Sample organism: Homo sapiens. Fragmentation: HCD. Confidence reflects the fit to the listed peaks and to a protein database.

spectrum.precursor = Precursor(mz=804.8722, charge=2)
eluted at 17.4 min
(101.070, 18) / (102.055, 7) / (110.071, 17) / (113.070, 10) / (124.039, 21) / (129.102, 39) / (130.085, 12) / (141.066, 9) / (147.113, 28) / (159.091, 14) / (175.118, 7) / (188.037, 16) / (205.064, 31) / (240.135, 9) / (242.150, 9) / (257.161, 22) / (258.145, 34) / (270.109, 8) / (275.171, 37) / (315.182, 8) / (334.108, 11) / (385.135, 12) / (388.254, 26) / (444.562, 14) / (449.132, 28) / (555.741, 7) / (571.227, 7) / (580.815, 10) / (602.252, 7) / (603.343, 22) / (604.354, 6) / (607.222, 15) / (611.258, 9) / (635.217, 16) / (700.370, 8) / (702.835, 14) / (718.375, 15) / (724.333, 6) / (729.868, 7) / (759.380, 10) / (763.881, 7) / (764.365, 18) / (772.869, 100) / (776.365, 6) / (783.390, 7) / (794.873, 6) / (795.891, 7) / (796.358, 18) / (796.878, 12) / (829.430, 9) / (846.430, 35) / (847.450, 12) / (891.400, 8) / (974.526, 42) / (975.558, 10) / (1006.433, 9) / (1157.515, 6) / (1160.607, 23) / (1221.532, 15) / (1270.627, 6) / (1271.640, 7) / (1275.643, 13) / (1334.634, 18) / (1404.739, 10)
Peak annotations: 147.113 = y1 +K, 275.171 = y2 +Q, 388.254 = y3 +L, 603.343 = y5 +SQ, 718.375 = y6 +D, 846.430 = y7 +Q, 974.526 = y8 +K, 1160.607 = y9 +W, 580.815 = y9²⁺, 1275.643 = y10 +D, 702.835 = y11²⁺ +E, 776.365 = y12²⁺ +M(ox), 205.064 = b2 +GM(ox), 334.108 = b3 +E, 449.132 = b4 +D, 635.217 = b5 +W, 129.102 = y1-H2O, 130.085 = y1-NH3, 257.161 = y2-H2O, 258.145 = y2-NH3, 700.370 = y6-H2O, 141.066 = b2-CH4SO, 270.109 = b3-CH4SO, 385.135 = b4-CH4SO, 602.252 = b10-H2O²⁺, 607.222 = a5, 772.869 = precursor-CH4SO²⁺, 796.358 = precursor-NH3²⁺, 242.150 = internal QL, 315.182 = internal WK, 101.070 = imm(Q), 102.055 = imm(E), 159.091 = imm(W)
Possible peptides:
1. GM(ox)EDWKQDSQLQK 99%
Modified residues: oxidation on M2
Calculated monoisotopic mass: 1607.7250 Da
Precursor mass error: +3.0 ppm
Backbone bonds with an ion: 11 of 12
Protein match: Zinc-alpha-2-glycoprotein (AZGP1, P25311)
Location: 79-91
Precursor neutral mass: 1607.730 Da